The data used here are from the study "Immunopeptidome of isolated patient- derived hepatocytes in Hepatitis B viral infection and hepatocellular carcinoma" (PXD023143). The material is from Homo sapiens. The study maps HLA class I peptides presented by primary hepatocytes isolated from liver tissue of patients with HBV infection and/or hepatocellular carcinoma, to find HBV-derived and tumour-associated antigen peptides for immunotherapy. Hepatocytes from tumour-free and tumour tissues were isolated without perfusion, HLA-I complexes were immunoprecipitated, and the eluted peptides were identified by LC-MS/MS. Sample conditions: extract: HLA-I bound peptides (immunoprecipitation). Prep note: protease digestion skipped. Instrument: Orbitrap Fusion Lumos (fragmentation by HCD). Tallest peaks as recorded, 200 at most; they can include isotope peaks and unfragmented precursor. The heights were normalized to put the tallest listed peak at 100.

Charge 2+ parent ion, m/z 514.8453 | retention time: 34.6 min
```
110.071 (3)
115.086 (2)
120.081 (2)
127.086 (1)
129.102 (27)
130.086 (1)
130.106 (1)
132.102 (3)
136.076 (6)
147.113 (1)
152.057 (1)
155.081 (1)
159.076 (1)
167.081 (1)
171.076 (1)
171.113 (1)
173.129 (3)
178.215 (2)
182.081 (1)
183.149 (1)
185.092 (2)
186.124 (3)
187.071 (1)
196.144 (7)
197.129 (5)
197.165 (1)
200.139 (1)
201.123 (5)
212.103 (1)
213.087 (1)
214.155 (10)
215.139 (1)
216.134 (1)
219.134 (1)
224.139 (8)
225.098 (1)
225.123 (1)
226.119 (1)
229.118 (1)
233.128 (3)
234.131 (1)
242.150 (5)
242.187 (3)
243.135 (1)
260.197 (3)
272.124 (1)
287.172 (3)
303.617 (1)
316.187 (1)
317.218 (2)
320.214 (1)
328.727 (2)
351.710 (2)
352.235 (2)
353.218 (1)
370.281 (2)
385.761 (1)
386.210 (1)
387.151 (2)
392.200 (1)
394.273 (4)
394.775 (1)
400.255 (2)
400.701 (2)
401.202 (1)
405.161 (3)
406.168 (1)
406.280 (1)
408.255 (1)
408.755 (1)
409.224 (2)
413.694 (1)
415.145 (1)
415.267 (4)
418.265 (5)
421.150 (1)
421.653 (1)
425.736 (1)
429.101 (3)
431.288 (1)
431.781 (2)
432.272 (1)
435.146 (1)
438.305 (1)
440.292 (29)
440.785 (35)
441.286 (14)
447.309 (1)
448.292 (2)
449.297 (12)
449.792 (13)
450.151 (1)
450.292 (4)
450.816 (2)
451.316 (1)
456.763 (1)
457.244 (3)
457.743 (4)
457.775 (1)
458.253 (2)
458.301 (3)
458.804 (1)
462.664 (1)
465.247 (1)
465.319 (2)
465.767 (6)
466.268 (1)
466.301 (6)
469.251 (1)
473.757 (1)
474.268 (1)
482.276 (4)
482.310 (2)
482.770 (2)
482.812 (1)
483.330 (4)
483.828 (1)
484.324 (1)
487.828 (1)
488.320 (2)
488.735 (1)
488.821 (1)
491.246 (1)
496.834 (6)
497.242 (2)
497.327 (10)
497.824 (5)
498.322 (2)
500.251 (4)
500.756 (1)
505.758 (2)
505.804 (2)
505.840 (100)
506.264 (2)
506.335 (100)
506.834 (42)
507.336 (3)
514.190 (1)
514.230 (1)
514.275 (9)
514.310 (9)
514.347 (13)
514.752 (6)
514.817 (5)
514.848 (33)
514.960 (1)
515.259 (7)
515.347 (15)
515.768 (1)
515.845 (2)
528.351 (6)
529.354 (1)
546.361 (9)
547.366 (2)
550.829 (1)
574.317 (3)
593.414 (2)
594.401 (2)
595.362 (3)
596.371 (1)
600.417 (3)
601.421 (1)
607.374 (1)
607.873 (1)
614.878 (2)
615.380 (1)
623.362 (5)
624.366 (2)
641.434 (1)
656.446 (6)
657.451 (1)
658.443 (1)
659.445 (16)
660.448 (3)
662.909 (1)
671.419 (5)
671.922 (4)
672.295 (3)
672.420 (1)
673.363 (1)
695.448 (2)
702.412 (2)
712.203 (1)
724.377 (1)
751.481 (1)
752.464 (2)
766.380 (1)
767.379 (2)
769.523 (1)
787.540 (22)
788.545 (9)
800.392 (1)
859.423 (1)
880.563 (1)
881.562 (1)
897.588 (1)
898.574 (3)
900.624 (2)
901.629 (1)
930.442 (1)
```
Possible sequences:
#1 QLKLKTGKL	0.99
PTMs: none
Precursor error: +0.7 ppm
Explained intensity: 62%
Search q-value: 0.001
Observed mass: 1027.676 Da
Residues the ladder does not order: none
Fragment ions: y(1)+ (132.102); y(2)+ (260.197); y(3)+ (317.218); y(4)+ (418.265); y(5)+ (546.361); y(6)+ (659.445); y(7)+ (787.540); y(7)++ (394.273); y(8)+ (900.624); y(8)++ (450.816); b(2)+ (242.150); b(4)+ (483.330); b(8)+ (897.588); b(8)++ (449.297); y(2)-H2O+ (242.187); y(4)-H2O+ (400.255); y(4)-NH3++ (201.123); y(5)-H2O+ (528.351); y(6)-H2O+ (641.434); y(7)-H2O+ (769.523); y(7)-NH3++ (385.761); b(2)-H2O+ (224.139); b(2)-NH3+ (225.123); b(3)-H2O+ (352.235); b(3)-NH3+ (353.218); b(4)-H2O+ (465.319); b(4)-NH3+ (466.301); b(5)-H2O+ (593.414); b(5)-NH3+ (594.401); b(6)-NH3+ (695.448); b(7)-H2O+ (751.481); b(7)-NH3+ (752.464); b(8)-NH3+ (880.563); b(8)-H2O++ (440.292); b(8)-NH3++ (440.785); a(2)+ (214.155); prec-H2O++ (505.840); prec-NH3++ (506.335); prec++ (514.848); int TG (159.076); int GK (186.124); int KTG (287.172); int KLK (370.281); int KTGK (415.267); y(7)++ isotope (394.775); b(8)-NH3++ isotope (441.286); y(8)++ isotope (451.316); prec-NH3++ isotope (506.834); prec-NH3++ 2nd isotope (507.336); prec++ isotope (515.347); prec++ 2nd isotope (515.845); y(5)-H2O+ isotope (529.354); y(5)+ isotope (547.366); y(6)+ isotope (660.448); y(7)+ isotope (788.545); b(8)-NH3+ isotope (881.562); y(8)+ isotope (901.629)